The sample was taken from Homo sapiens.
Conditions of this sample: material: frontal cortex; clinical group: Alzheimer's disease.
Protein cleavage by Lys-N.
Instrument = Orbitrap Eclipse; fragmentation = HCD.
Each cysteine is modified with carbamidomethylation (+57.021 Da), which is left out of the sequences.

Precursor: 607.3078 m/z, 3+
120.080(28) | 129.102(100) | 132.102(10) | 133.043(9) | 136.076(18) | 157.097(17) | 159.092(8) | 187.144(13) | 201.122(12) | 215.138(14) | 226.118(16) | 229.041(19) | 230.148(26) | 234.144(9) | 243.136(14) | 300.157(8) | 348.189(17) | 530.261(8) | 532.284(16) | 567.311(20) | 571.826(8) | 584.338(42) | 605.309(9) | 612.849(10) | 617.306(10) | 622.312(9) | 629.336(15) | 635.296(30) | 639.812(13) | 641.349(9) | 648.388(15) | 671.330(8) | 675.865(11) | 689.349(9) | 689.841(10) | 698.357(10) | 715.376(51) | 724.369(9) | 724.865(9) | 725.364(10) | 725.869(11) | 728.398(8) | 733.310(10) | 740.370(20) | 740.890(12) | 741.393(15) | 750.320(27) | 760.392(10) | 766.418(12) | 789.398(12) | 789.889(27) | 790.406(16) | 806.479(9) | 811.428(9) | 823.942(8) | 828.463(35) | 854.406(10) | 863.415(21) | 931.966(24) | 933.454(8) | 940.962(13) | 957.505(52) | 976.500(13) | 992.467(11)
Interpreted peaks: 234.144: y2; 348.189: y3; 567.311: b5-NH3; 584.338: b5; 635.296: y6; 698.357: b6-NH3; 715.376: b6; 733.310: y7-NH3; 750.320: y7; 811.428: b7-NH3; 828.463: b7; 863.415: y8; 957.505: b8; 992.467: y9
Sequence: KLDNLMLELDGTENKS (0.99)
Monoisotopic mass: 1818.9033 Da; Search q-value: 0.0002; Organism: Homo sapiens; Order not shown by the fragments: K1-L5, G11-E13, K15-S16